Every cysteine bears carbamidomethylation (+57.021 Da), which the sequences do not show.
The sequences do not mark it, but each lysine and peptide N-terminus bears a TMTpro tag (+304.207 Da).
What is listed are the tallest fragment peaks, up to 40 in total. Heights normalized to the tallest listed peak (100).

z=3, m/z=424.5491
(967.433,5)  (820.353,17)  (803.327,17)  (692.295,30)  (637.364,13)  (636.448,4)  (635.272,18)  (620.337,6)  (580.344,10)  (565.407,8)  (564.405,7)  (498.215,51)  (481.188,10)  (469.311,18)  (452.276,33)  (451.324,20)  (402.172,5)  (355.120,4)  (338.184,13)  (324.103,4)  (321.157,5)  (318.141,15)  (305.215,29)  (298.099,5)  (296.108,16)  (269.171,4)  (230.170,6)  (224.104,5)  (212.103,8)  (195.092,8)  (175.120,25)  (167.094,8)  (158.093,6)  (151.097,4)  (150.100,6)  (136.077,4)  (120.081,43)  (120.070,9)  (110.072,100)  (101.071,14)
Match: FQGHCYR
Confidence: firm, 99%
Molecular formula: C50[13C]7H83N15[15N]2O14S
Cleavages seen: 6 of 6
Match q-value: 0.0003
Precursor neutral mass: 1270.625 Da
Order taken from the database: none
Annotated peaks:
H immonium: 110.072
y3: 498.215
F immonium: 120.081
y5: 692.295
intact tag: 305.215
y1: 175.120
y4: 635.272
y6-NH3: 803.327
y6: 820.353
int. CY-CO: 296.108
y4++: 318.141
Q immonium: 101.071
y2: 338.184
b3: 637.364
b2: 580.344
y3-NH3: 481.188
y1-NH3: 158.093
b3-NH3: 620.337
y6-NH3++: 402.172
int. HC: 298.099
y2-NH3: 321.157
Y immonium: 136.077
int. GHC: 355.120
int. CY: 324.103

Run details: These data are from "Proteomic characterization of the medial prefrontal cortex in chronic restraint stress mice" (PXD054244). The sample was prepared from Mus musculus. Experimental condition: material: medial prefrontal cortex. The digesting enzyme was trypsin. Instrument: Orbitrap Fusion Lumos.